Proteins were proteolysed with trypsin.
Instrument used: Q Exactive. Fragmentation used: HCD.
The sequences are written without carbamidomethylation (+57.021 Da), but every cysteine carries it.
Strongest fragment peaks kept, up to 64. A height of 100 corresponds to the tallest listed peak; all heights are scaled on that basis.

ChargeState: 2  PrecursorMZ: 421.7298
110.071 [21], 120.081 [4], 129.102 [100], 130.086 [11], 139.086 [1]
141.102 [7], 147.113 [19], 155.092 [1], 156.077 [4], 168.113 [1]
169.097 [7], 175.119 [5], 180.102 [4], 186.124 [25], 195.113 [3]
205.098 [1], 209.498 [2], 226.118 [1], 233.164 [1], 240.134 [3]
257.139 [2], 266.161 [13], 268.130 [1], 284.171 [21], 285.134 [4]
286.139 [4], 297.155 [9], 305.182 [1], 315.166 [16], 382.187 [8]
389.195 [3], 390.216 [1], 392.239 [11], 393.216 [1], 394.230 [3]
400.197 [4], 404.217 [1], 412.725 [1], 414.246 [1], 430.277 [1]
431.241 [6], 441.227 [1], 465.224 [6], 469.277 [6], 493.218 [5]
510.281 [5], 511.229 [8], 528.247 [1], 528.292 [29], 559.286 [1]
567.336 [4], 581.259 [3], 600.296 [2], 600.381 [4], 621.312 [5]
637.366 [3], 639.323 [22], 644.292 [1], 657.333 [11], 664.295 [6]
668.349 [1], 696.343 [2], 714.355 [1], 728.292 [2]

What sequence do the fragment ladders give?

The precursor sits at m/z 421.7298 with charge 2+, so the neutral mass is 841.445 Da.

Series: y; read from: C-terminus; start: water plus a proton (19.018):
y1 147.113: +128.095 = K
y2 284.171: +137.058 = H
y3 431.241: +147.070 = F
y4 528.292: +97.051 = P
y5 657.333: +129.041 = E
Subtract the last y ion from the whole peptide (MH+): 185.12 = perhaps G + K (order unknown)

Take a proton (1.007) as the start and read the b series from the N-terminus:
b2 186.124: +185.117 = perhaps G + K (order unknown)
b3 315.166: +129.042 = E
b5 559.286: +244.120 = perhaps F + P, or L/I + M (order unknown)
b6 696.343: +137.057 = H
Mass difference, last b ion to MH+ minus H2O: 128.10 = K

Together the steps give {185.117}EPFHK, with each open stretch written as its mass.

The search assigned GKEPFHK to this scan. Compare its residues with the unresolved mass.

185.117 = GK (calculated 185.116)
Total: 841.445 Da calculated, 841.445 Da from the precursor.

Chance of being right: 0.99
Fragment ions:
| m/z | ion |
|---|---|
| 147.113 | y(1) |
| 284.171 | y(2) |
| 431.241 | y(3) |
| 528.292 | y(4) |
| 657.333 | y(5) |
| 393.216 | y(6)²⁺ |
| 186.124 | b(2) |
| 315.166 | b(3) |
| 559.286 | b(5) |
| 696.343 | b(6) |
| 129.102 | y(1)-H2O |
| 130.086 | y(1)-NH3 |
| 266.161 | y(2)-H2O |
| 510.281 | y(4)-H2O |
| 639.323 | y(5)-H2O |
| 168.113 | b(2)-H2O |
| 169.097 | b(2)-NH3 |
| 297.155 | b(3)-H2O |
| 668.349 | a(6) |
| 412.725 | parent-H2O²⁺ |
| 257.139 | FH-CO internal |
| 285.134 | FH internal |
| 382.187 | PFH internal |
| 511.229 | EPFH internal |
| 110.071 | immonium H |
| 120.081 | immonium F |